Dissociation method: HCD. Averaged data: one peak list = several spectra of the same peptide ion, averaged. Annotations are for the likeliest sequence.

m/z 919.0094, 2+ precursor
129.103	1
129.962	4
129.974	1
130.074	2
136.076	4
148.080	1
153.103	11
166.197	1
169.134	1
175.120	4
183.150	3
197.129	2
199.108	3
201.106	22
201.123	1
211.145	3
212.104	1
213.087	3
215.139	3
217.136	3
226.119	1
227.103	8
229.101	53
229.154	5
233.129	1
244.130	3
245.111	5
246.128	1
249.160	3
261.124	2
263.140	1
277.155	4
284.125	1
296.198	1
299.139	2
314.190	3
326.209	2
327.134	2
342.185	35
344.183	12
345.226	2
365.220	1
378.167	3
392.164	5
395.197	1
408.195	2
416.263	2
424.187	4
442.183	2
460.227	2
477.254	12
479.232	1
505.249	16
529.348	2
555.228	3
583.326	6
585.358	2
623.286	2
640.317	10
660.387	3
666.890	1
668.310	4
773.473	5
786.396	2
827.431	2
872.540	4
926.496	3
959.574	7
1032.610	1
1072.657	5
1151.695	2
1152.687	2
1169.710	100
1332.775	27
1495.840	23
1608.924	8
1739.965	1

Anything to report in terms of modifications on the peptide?
No reportable modification.

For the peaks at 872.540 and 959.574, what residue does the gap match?
The spacing comes out at 87.034. That corresponds to serine (S), residue mass 87.032.

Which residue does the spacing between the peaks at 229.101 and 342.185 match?
Gap of 113.084 observed, consistent with residue mass 113.084 for leucine or isoleucine (L/I).

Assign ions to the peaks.
| m/z | ion |
|---|---|
| 175.120 | y1 +R |
| 345.226 | y3 +GI |
| 416.263 | y4 +A |
| 529.348 | y5 +L |
| 660.387 | y6 +M |
| 773.473 | y7 +L |
| 872.540 | y8 +V |
| 959.574 | y9 +S |
| 1072.657 | y10 +L |
| 1169.710 | y11 +P |
| 585.358 | y11^2 |
| 1332.775 | y12 +Y |
| 666.890 | y12^2 |
| 1495.840 | y13 +Y |
| 1608.924 | y14 +I |
| 1739.965 | y15 +M |
| 229.101 | b2 +PM |
| 342.185 | b3 +I |
| 505.249 | b4 +Y |
| 668.310 | b5 +Y |
| 1151.695 | y11-18 |
| 1152.687 | y11-17 |
| 201.106 | a2 |
| 314.190 | a3 |
| 477.254 | a4 |
| 640.317 | a5 |
| 183.150 | internal-PL-28 |
| 201.123 | internal-LS |
| 211.145 | internal-PL |
| 233.129 | internal-YP-28 |
| 249.160 | internal-IY-28 |
| 261.124 | internal-YP |
| 277.155 | internal-IY |
| 299.139 | internal-YY-28 |
| 327.134 | internal-YY |
| 408.195 | internal-MIY |
| 424.187 | internal-YYP |
| 136.076 | immonium Y |

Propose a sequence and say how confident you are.
PMIYYPLSVLMLAGIR
Match confidence: 99%

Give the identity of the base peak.
m/z 1169.710 is y11: the last 11 residues (PLSVLMLAGIR), charge 1+.

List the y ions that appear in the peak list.
y1, y3, y4, y5, y6, y7, y8, y9, y10, y11, y12, y13, y14 and y15.

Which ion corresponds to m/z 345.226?
m/z 345.226: y3, the last 3 residues (GIR), charge 1+.